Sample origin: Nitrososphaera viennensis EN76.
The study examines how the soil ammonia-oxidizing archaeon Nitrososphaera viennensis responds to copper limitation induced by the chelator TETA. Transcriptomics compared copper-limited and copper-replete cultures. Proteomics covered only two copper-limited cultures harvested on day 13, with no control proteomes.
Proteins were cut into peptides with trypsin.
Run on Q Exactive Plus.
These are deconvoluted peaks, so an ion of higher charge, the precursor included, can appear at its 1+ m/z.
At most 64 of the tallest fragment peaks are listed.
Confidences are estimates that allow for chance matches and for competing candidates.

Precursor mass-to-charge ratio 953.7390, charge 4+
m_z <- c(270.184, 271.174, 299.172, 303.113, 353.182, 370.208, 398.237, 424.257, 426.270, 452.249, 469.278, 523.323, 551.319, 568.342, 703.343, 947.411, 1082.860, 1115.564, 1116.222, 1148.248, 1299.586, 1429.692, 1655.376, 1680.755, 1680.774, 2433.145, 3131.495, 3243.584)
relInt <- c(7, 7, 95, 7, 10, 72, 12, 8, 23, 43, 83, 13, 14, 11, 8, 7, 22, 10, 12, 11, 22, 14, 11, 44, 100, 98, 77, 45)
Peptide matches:
1) ANLAVVIGSEPSLKPVADEAGIPFHSVSHADQAEAER [90%]
Chemical formula: C166H263N47O56 | Calculated monoisotopic mass: 3810.9177 Da | Matched intensity: 80% | Bond coverage: 10 of 36 | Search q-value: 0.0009 | Source protein: Formyltetrahydrofolate deformylase (purU, A0A060HHR1) | Species: Nitrososphaera viennensis | Neutral mass: 3810.927 Da
Explained peaks: 1680.774 (y15+), 2433.145 (y23+), 299.172 (b3+), 469.278 (b5+), 3131.495 (y30+), 370.208 (b4+), 452.249 (b5-NH3+), 426.270 (int. PSLK), 1299.586 (y12+), 1429.692 (y27++), 551.319 (b6-NH3+), 523.323 (int. PSLKP), 568.342 (b6+), 1148.248 (y33+++), 353.182 (b4-NH3+), 703.343 (y6+), 270.184 (int. AVV), 271.174 (a3+)